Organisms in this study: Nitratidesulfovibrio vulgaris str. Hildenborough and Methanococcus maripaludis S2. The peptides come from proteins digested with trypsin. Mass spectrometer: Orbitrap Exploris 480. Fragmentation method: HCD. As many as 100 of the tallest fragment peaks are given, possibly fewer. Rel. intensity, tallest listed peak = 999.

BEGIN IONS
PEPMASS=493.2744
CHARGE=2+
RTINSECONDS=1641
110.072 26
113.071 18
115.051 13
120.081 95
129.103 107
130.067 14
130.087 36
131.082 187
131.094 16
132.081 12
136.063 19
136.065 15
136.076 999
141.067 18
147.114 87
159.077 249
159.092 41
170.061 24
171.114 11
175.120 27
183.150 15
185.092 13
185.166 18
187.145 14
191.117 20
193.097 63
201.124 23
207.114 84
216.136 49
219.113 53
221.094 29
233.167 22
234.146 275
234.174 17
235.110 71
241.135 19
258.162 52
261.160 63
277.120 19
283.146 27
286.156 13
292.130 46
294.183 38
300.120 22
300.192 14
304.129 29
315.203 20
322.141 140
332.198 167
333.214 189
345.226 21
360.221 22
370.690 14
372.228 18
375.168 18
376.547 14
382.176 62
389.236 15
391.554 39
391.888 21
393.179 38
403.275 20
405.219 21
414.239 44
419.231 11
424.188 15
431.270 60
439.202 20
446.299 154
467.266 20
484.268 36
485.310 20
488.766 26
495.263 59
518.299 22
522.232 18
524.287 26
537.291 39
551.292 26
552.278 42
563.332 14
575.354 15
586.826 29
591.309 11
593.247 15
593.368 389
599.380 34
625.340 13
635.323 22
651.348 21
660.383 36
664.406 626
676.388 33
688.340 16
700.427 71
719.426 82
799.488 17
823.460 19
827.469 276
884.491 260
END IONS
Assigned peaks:
m/z 136.076: Imm-Y
m/z 664.406: y6
m/z 593.368: y5
m/z 827.469: y7
m/z 234.146: y2
m/z 884.491: y8
m/z 159.077: b2
m/z 333.214: y3
m/z 131.082: a2
m/z 332.198: int(AFL)
m/z 446.299: y4
m/z 322.141: b3
m/z 129.103: y1-H2O
m/z 120.081: Imm-F
m/z 147.114: y1
m/z 207.114: int(YA-CO)
m/z 235.110: int(YA)
m/z 193.097: int(GY-CO)
m/z 261.160: int(FL)
m/z 382.176: int(YAF)
m/z 431.270: int(AFLV)
m/z 495.263: int(YAFL)
m/z 219.113: int(AF)
m/z 216.136: y2-H2O
m/z 292.130: int(GYA)
m/z 414.239: y7++
m/z 393.179: b4
m/z 130.087: y1-NH3
m/z 484.268: p-H2O++
m/z 304.129: b3-H2O
m/z 221.094: int(GY)
m/z 233.167: int(FL-CO)
m/z 635.323: b6-H2O
m/z 315.203: y3-H2O
m/z 191.117: int(AF-CO)
m/z 439.202: int(GYAF)
m/z 141.067: b2-H2O
m/z 522.232: b5-H2O
m/z 375.168: b4-H2O
m/z 575.354: y5-H2O
m/z 300.192: int(LVS)
Hits: {"TGYAFLVSK": "almost certain"}
Mods: none; Chemical formula: C47H72N10O13; Monoisotopic mass: 984.5280 Da; Precursor mass error: +6.3 ppm; Share of listed intensity explained: 79%; Protein: Methyl-accepting chemotaxis protein (DVU_0608, Q72EH0); Species: Nitratidesulfovibrio vulgaris
Likely co-fragmented peptide: PGTRFEKDGLVIDTTIPHLGPAK, 5+, precursor 493.28. Ions: y4 372.228, y5 485.310, b6 688.340, y7 719.426